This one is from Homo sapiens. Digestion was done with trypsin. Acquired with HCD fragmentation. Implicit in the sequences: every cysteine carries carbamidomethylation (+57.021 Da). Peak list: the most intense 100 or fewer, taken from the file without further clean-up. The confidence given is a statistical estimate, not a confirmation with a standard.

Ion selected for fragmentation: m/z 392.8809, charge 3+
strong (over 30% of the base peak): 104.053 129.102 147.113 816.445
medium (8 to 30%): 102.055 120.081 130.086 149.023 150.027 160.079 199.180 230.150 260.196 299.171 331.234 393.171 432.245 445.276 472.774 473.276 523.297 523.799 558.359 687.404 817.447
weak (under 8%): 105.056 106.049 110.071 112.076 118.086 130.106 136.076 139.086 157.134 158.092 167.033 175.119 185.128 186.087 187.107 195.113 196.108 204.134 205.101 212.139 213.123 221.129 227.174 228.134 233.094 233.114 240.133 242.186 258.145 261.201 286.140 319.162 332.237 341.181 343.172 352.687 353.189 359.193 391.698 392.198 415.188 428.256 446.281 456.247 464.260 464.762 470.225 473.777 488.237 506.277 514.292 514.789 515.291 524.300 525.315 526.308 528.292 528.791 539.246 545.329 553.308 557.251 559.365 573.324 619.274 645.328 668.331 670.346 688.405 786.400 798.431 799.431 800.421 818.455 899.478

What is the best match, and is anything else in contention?
- MTKEELNALK - 0.99

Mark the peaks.
102.055: immonium E; 104.053: immonium M; 105.056: immonium M+i; 129.102: y1-H2O; 130.086: y1-NH3; 130.106: y1-H2O+i; 147.113: y1; 157.134: internal AL-CO; 158.092: internal NA-CO; 185.128: internal AL; 186.087: internal NA; 205.101: a2; 212.139: internal TK-H2O; 228.134: internal LN; 230.150: internal TK; 233.094: b2; 240.133: internal KE-H2O; 242.186: y2-H2O; 258.145: internal KE; 260.196: y2; 261.201: y2+i; 299.171: internal LNA; 331.234: y3; 332.237: y3+i; 341.181: internal TKE-H2O; 359.193: internal TKE; 415.188: b7-NH3(2+); 445.276: y4; 446.281: y4+i; 464.260: y8-NH3(2+); 464.762: y8-NH3(2+)+i; 472.774: y8(2+); 473.276: y8(2+)+i; 473.777: y8(2+)+2i; 488.237: internal TKEE; 514.292: y9-H2O(2+); 514.789: y9-H2O(2+)+i; 515.291: y9-H2O(2+)+2i; 523.297: y9(2+); 523.799: y9(2+)+i; 524.300: y9(2+)+2i; 558.359: y5; 559.365: y5+i; 619.274: b5; 687.404: y6; 688.405: y6+i; 798.431: y7-H2O; 799.431: y7-H2O+i; 816.445: y7; 817.447: y7+i; 818.455: y7+2i

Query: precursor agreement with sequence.
The mass error is -1.0 ppm, as the calculated m/z is 392.8813.

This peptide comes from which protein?
Leucine-rich repeat flightless-interacting protein 1 (LRRFIP1, Q32MZ4), residues 280 to 289.

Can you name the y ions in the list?
y1, y2, y3, y4, y5, y6, y7, y8 and y9.